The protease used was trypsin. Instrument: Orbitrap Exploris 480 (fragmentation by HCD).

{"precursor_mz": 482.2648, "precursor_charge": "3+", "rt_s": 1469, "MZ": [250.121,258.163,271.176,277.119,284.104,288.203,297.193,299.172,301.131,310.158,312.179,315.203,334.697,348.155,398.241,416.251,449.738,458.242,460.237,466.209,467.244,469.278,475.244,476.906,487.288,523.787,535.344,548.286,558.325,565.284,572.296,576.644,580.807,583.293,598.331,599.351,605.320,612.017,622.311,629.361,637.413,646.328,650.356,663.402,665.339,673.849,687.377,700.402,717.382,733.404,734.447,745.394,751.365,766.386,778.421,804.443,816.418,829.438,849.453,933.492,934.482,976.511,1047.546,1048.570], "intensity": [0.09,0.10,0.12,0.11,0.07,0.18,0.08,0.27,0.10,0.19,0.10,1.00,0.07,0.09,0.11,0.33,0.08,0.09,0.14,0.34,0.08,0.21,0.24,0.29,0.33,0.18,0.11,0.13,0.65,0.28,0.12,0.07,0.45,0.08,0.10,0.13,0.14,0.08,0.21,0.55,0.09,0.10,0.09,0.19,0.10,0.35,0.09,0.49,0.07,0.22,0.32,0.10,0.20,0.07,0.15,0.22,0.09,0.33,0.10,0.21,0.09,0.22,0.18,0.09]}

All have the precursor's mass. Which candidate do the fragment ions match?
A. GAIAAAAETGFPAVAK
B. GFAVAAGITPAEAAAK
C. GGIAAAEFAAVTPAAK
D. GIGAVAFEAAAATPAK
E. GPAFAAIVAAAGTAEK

GIGAVAFEAAAATPAK, option D.

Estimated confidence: 99%
Peak labels: 271.176 is a4, 277.119 is int(FE), 297.193 is y3-H2O, 299.172 is b4, 315.203 is y3, 348.155 is int(AFE), 398.241 is b5, 416.251 is y4, 469.278 is b6, 487.288 is y5, 558.325 is y6, 598.331 is b7-H2O, 629.361 is y7, 700.402 is y8, 745.394 is b8, 816.418 is b9, 829.438 is y9, 976.511 is y10, 1047.546 is y11